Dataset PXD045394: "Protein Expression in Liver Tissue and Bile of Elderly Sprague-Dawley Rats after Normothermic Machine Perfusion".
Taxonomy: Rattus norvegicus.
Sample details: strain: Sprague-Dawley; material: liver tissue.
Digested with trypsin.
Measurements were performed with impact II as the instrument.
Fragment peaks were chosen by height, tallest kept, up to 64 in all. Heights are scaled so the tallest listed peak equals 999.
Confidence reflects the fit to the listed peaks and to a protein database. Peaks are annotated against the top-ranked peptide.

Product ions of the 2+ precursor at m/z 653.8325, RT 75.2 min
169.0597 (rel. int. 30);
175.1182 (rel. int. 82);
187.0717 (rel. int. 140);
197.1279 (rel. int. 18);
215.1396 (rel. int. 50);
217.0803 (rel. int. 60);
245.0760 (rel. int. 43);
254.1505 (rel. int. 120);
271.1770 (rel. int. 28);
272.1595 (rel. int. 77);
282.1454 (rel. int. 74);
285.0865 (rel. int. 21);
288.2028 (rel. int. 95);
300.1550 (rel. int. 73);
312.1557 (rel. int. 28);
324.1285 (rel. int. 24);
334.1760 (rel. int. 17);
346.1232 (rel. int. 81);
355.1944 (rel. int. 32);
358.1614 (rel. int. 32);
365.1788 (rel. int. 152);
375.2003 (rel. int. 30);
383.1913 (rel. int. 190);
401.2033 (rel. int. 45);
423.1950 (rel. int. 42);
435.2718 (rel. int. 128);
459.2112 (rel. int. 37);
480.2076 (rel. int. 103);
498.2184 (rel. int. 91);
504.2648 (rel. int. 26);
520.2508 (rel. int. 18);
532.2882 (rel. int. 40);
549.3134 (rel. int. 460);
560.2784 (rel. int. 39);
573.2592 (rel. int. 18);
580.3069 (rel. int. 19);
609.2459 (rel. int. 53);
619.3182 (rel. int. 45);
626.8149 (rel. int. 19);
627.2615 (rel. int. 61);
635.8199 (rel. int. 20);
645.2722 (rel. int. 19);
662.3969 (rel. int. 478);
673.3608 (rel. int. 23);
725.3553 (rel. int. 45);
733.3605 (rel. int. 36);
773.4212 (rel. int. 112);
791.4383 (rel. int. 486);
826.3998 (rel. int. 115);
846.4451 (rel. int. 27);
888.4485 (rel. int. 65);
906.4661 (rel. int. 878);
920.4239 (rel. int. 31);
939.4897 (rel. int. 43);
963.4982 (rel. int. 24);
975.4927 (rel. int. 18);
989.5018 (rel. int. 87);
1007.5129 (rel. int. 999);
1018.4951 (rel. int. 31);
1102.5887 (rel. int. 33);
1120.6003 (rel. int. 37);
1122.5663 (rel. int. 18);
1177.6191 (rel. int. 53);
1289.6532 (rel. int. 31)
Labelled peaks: 175.12 y1 +R, 288.20 y2 +L, 435.27 y3 +F, 549.31 y4 +N, 662.40 y5 +I, 791.44 y6 +E, 906.47 y7 +D, 1007.51 y8 +T, 504.26 y8²⁺, 1120.60 y9 +L, 1177.62 y10 +G, 187.07 b2 +EG, 300.16 b3 +L, 401.20 b4 +T, 645.27 b6 +DE, 271.18 y2-NH3, 532.29 y4-NH3, 888.45 y7-H2O, 989.50 y8-H2O, 1102.59 y9-H2O, 580.31 y10-H2O²⁺, 169.06 b2-H2O, 282.15 b3-H2O, 383.19 b4-H2O, 498.22 b5-H2O, 627.26 b6-H2O, 272.16 a3, 197.13 int LT-H2O, 215.14 int LT, 217.08 int TD, 245.08 int DE, 346.12 int TDE, 358.16 int DEI, 375.20 int INF, 459.21 int LTDE
Peptide candidates:
1. EGLTDEINFLR: 0.99
Modifications: none; Calculated monoisotopic mass: 1305.6565 Da; Matched intensity: 80%; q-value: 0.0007; Order not fixed by the main ion series: none